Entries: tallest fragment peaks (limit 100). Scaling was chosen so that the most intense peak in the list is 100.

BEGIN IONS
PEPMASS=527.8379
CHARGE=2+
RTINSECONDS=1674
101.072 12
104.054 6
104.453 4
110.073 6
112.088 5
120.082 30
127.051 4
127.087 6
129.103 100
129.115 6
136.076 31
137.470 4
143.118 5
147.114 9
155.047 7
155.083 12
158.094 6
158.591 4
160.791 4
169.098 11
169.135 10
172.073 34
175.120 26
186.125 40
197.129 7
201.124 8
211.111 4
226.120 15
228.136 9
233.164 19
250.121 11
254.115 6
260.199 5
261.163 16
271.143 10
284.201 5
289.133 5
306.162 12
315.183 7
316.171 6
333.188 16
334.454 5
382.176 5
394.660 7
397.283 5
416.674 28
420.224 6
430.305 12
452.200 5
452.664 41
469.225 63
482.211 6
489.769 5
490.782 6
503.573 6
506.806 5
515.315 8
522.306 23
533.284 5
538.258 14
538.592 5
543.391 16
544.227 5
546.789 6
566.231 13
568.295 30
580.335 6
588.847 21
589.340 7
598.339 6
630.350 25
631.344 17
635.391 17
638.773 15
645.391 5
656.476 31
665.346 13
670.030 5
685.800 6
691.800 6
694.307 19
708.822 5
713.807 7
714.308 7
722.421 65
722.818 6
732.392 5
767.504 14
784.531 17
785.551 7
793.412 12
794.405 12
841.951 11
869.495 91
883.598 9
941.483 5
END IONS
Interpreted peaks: 147.114 y(1) +K; 260.199 y(2) +I; 430.305 y(4) +GL; 543.391 y(5) +I; 656.476 y(6) +I; 784.531 y(7) +Q; 883.598 y(8) +V; 172.073 b(2) +GN; 271.143 b(3) +V; 129.103 y(1)-H2O; 767.504 y(7)-NH3; 155.047 b(2)-NH3; 254.115 b(3)-NH3; 382.176 b(4)-NH3; 101.072 imm Q
Proposed peptide: GNVQIIGLIK
Confidence in the match: very likely
Modifications: none; Formula: C48H87N13O13; Calculated mass: 1053.6546 Da; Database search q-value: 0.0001; Protein's organism: Acididesulfobacillus acetoxydans; Measured neutral mass: 1053.661 Da; Residues whose order the peaks leave open: G1-N2, G7-L8
Another precursor seems to contribute: GKFSLSFLR (2+, m/z 527.81): 175.120 y(1); 186.125 b(2); 420.224 b(4); 522.306 y(4); 635.391 y(5); 722.421 y(6); 869.495 y(7)

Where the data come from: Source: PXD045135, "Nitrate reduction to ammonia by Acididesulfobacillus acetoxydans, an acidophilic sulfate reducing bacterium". Sampled organism(s): Acididesulfobacillus acetoxydans. The digesting enzyme was trypsin. Fragmentation was carried out by HCD, with Orbitrap Exploris 480 as the instrument.